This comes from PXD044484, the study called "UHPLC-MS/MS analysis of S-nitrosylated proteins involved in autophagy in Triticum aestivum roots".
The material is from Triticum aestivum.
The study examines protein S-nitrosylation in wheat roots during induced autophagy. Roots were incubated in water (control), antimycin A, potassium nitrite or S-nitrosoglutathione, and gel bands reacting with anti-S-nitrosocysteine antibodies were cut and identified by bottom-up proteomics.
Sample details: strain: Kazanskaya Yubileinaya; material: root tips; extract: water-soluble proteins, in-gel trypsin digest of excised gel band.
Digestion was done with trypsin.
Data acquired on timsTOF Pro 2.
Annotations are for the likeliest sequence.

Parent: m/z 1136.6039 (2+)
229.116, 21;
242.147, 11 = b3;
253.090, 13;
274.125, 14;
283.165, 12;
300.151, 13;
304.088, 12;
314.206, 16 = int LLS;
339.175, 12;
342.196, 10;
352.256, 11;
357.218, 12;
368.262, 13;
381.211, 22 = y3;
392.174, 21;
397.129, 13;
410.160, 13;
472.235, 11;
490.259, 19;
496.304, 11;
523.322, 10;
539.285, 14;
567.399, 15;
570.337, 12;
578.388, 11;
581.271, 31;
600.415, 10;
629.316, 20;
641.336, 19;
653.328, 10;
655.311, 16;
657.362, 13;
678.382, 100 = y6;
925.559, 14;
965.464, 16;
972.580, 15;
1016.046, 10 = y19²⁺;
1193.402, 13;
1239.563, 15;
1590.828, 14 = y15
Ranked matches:
* AIGVDLLSNPDLVATDPTVSFK, probability 0.60